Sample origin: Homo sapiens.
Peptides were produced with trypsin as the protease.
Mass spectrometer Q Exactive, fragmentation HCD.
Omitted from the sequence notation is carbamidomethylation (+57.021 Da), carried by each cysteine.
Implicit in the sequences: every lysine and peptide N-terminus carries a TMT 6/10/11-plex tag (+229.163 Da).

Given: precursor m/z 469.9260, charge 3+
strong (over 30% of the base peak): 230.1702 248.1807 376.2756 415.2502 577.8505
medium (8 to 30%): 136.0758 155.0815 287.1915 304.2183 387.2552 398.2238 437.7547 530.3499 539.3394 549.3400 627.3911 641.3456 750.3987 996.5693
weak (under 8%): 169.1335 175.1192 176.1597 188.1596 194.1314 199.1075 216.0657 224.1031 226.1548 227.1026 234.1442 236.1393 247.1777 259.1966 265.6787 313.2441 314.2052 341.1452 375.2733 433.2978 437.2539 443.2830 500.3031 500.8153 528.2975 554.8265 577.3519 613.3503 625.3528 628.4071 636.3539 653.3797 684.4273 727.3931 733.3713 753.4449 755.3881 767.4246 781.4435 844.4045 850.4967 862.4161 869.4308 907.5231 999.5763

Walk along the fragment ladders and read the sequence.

Neutral mass 1406.756 Da (precursor m/z 469.9260, 3+).

y ions, from the C-terminus, starting at water plus a proton (19.018):
y1 376.2756: +357.2578 = K(+229.16)
y2 539.3394: +163.0638 = Y
y3 653.3797: +114.0403 = N
y4 767.4246: +114.0449 = N
From: last y ion; to: whole peptide (MH+); difference: 640.34 = residues not identified by this step

Reading from the N-terminal end, the b series starts at a proton (1.007):
b1 287.1915: +286.1842 = G with the terminal +229.16
b2 415.2502: +128.0587 = Q
b4 641.3456: +226.0954 = possibly E + P (order not shown)
b5 755.3881: +114.0425 = N
b6 869.4308: +114.0427 = N
From the last b ion to the whole peptide (MH+, less water): 520.32 = possibly K(+229.16) + Y (order not shown)

Together the steps give GQ[gap 226.0954]NNYK, with each open stretch written as its mass.

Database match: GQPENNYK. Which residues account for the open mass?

PE weighs 226.095, for the gap of 226.0954.
The peptide's calculated mass is 1406.756 Da.

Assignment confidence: confident, 99%
Labelled peaks:
376.2756	y(1)
539.3394	y(2)
653.3797	y(3)
767.4246	y(4)
287.1915	b(1)
415.2502	b(2)
641.3456	b(4)
755.3881	b(5)
869.4308	b(6)
636.3539	y(3)-NH3
750.3987	y(4)-NH3
398.2238	b(2)-NH3
259.1966	a(1)
387.2552	a(2)
613.3503	a(4)
727.3931	a(5)
199.1075	internal PE-CO
227.1026	internal PE
341.1452	internal PEN
136.0758	imm(Y)
230.1702	intact tag